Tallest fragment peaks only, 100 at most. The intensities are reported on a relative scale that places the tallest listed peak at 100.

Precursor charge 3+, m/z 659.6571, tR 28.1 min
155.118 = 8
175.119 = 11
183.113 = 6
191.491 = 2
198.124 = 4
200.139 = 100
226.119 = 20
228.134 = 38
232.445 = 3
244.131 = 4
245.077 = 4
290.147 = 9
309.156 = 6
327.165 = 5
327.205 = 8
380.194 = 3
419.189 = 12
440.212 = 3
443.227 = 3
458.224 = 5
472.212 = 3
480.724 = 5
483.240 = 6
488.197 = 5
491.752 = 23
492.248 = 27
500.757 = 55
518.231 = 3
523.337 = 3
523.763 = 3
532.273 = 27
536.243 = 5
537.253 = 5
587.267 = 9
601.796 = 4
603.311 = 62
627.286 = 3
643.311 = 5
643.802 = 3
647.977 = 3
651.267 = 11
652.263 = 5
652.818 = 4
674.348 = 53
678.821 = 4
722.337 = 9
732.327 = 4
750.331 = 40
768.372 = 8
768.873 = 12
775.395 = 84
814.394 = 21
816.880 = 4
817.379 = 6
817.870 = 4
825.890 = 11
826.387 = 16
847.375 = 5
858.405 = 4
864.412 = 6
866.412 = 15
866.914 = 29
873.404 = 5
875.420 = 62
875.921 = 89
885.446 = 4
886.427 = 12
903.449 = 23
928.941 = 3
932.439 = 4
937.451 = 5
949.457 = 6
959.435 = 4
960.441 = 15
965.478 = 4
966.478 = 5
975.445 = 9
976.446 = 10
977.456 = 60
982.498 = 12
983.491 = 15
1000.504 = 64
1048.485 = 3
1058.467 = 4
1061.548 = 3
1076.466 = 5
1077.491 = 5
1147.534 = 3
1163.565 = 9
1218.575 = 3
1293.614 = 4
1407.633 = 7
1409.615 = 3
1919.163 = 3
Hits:
1) NIVDKDEYPQTAAIEDR (confidence 0.99)
Elemental formula: C84H133N23O32 | Precursor mass error: +0.4 ppm | Protein: Glutamate decarboxylase (gadB, A0A0D8FW59) | Protein positions: 87-103 | Protein's organism: Ferrimicrobium acidiphilum
Matched peaks:
mz,ion
175.119,y1
198.124,internal PQ-CO
200.139,a2
226.119,internal PQ
228.134,b2
244.131,internal DK
245.077,internal DE
290.147,y2
309.156,internal PQT-H2O
327.165,internal PQT
327.205,b3
419.189,y3
443.227,y8-H2O²⁺
458.224,internal VDKD
480.724,b8-NH3²⁺
488.197,internal DKDE
491.752,y9-H2O²⁺
492.248,y9-NH3²⁺
500.757,y9²⁺
532.273,y4
603.311,y5
643.311,b11-H2O²⁺
643.802,b11-NH3²⁺
674.348,y6
678.821,b12-H2O²⁺
768.372,y13²⁺
768.873,y13²⁺ iso1
775.395,y7
814.394,b7
816.880,y14-H2O²⁺
817.379,y14-NH3²⁺
825.890,y14²⁺
826.387,y14²⁺ iso1
866.412,y15-H2O²⁺
866.914,y15-NH3²⁺
875.420,y15²⁺
875.921,y15²⁺ iso1
885.446,y8-H2O
886.427,y8-NH3
903.449,y8
949.457,a8
960.441,b8-NH3
977.456,b8
982.498,y9-H2O
1000.504,y9
1163.565,y10
1407.633,y12

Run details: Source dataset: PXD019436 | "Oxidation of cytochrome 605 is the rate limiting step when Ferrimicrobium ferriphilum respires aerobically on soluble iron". The sample was sourced from Ferrimicrobium acidiphilum DSM 19497. Recorded for this sample: strain: DSM 19497; material: cells. Protease used: trypsin. Fragmentation was carried out by HCD, with Orbitrap Fusion as the instrument.